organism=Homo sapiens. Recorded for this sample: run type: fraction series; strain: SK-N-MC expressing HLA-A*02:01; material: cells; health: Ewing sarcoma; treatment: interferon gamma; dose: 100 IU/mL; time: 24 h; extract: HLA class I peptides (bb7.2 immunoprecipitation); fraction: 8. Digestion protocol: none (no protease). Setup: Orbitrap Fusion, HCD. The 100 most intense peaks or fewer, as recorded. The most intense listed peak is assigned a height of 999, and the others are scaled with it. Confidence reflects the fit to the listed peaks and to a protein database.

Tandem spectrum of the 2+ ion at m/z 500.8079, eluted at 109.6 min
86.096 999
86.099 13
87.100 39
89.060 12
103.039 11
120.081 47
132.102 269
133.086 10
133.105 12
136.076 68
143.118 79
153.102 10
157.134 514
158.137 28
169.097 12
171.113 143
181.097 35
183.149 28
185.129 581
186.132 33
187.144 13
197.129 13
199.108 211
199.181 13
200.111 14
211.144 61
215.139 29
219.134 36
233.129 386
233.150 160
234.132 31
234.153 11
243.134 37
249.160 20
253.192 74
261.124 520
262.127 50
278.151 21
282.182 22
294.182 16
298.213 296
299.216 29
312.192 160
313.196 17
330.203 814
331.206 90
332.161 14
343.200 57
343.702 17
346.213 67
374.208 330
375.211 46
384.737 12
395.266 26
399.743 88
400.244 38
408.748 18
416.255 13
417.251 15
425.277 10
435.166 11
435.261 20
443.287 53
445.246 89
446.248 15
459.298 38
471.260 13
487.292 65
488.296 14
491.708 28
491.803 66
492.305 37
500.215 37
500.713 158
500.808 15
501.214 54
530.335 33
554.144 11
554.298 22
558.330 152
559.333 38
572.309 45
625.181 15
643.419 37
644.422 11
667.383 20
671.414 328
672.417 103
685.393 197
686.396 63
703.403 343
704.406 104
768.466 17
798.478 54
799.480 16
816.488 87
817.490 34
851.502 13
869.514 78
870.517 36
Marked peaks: 86.096 L/I immonium, 87.100 L/I immonium iso1, 132.102 y1, 133.105 y1 iso1, 136.076 Y immonium, 157.134 a2, 158.137 a2 iso1, 171.113 int. PT-CO, 181.097 int. PT-H2O, 183.149 int. IP-CO, 185.129 b2, 186.132 b2 iso1, 199.108 int. PT, 200.111 int. PT iso1, 211.144 int. IP, 215.139 y2-H2O, 233.129 int. PY-CO, 233.150 y2, 234.132 int. PY-CO iso1, 234.153 y2 iso1, 261.124 int. PY, 262.127 int. PY iso1, 298.213 b3, 299.216 b3 iso1, 312.192 y3-H2O, 313.196 y3-H2O iso1, 330.203 y3, 331.206 y3 iso1, 374.208 int. IPY, 375.211 int. IPY iso1, 395.266 b4, 425.277 y4-H2O, 443.287 y4, 471.260 int. PYIP, 487.292 int. IIPY, 488.296 int. IIPY iso1, 491.803 precursor-H2O++, 492.305 precursor-H2O++ iso1, 500.808 precursor++, 530.335 a5, 558.330 b5, 559.333 b5 iso1, 572.309 int. PYIPT, 643.419 a6, 644.422 a6 iso1, 671.414 b6, 672.417 b6 iso1, 685.393 y6-H2O, 686.396 y6-H2O iso1, 703.403 y6, 704.406 y6 iso1, 768.466 b7, 798.478 y7-H2O, 799.480 y7-H2O iso1, 816.488 y7, 817.490 y7 iso1, 851.502 b8-H2O, 869.514 b8, 870.517 b8 iso1
ID: AIIPYIPTL
Assignment confidence: 0.99
Next best: none
Modifications: none; Theoretical neutral mass: 999.6005 Da; Mass error: +0.8 ppm; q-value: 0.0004; Source protein: Exportin-2 (CSE1L, P55060)